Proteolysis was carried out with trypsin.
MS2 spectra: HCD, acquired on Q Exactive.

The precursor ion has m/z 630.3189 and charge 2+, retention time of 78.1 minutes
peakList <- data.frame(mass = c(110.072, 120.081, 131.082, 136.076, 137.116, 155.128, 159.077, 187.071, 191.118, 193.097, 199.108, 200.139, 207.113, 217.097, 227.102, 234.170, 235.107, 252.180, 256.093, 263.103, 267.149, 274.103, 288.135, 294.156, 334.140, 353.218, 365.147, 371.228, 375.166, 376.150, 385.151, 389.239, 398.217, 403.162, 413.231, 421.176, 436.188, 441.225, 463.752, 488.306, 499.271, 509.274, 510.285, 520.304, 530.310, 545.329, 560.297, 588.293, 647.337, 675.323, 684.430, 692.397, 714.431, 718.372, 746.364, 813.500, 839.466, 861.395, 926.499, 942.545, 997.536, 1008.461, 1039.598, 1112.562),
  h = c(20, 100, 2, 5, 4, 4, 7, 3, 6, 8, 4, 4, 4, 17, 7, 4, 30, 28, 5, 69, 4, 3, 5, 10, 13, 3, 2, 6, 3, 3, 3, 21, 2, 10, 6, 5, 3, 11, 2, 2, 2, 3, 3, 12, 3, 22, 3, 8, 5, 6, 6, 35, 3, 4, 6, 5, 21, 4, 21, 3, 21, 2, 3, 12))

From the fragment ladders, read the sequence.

Precursor (2+) at m/z 630.3189: neutral mass 1258.623 Da.

Here is the y series, read from the C-terminus and starting from water plus a proton (19.018):
y1 155.128: +136.110 = K(+8.01)
y2 252.180: +97.052 = P
y3 389.239: +137.059 = H
y4 488.306: +99.067 = V
y5 545.329: +57.023 = G
y6 692.397: +147.068 = F
y7 839.466: +147.069 = F
y8 926.499: +87.033 = S
y9 997.536: +71.037 = A
y10 1112.562: +115.026 = D
Beyond the last y ion, up to the whole peptide (MH+): 147.07 = F

We read the b series from the N-terminus, starting from a proton (1.007):
b2 263.103: +262.096 = maybe D + F, or M + M; order not shown
b3 334.140: +71.037 = A
b4 421.176: +87.036 = S
b 1008.461: +587.285 = a gap (residues unknown)
From the last b ion to the whole peptide (MH+, less water): 233.16 = a gap (residues unknown)

The matched sequence, FDASFFGVHPK[Label:13C(6)15N(2)], has a theoretical mass of 1258.623 Da.

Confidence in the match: 0.99
Annotation: 155.128 -> y1; 252.180 -> y2; 389.239 -> y3; 488.306 -> y4; 545.329 -> y5; 692.397 -> y6; 839.466 -> y7; 926.499 -> y8; 463.752 -> y8++; 997.536 -> y9; 499.271 -> y9++; 1112.562 -> y10; 263.103 -> b2; 334.140 -> b3; 421.176 -> b4; 1008.461 -> b9; 137.116 -> y1-H2O; 234.170 -> y2-H2O; 371.228 -> y3-H2O; 403.162 -> b4-H2O; 235.107 -> a2; 131.082 -> int(AS-CO); 159.077 -> int(AS); 187.071 -> int(DA); 256.093 -> int(DAS-H2O); 274.103 -> int(DAS); 294.156 -> int(GVH); 441.225 -> int(FGVH); 110.072 -> immonium H; 120.081 -> immonium F